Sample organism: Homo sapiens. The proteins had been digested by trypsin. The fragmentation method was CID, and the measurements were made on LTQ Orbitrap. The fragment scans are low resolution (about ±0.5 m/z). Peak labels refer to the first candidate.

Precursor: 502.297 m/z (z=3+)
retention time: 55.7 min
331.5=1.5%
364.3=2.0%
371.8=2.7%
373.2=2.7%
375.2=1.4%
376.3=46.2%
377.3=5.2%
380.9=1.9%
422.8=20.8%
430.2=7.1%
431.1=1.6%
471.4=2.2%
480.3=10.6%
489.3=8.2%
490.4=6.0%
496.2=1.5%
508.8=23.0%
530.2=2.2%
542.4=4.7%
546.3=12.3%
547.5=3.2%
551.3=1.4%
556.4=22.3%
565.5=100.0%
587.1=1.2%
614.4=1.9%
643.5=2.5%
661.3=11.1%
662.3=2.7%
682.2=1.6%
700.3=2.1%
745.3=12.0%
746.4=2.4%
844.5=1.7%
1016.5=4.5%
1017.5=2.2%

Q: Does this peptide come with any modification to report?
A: Yes. Reportable: a TMT 6/10/11-plex tag on the N-terminus and a TMT 6/10/11-plex tag on K10.

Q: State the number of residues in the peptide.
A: Residue count: 10.

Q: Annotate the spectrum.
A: 376.3 y1 +K[TMT6plex] | 489.3 y2 +L | 546.3 y3 +G | 661.3 y4 +D | 430.2 b2 +[TMT6plex]-SI | 745.3 b5 +PSM | 373.2 b5²⁺ | 844.5 b6 +V | 422.8 b6²⁺ | 480.3 b7²⁺ +D | 1016.5 b8 +G | 508.8 b8²⁺ | 565.5 b9²⁺ +L | 643.5 y4-H2O | 371.8 y5-H2O²⁺ | 556.4 b9-H2O²⁺ | 377.3 y1 iso1 | 431.1 b2 iso1 | 547.5 y3 iso1 | 662.3 y4 iso1 | 746.4 b5 iso1 | 1017.5 b8 iso1

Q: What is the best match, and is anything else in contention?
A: [TMT6plex]-SIPSMVDGLK[TMT6plex] (prob. 99%)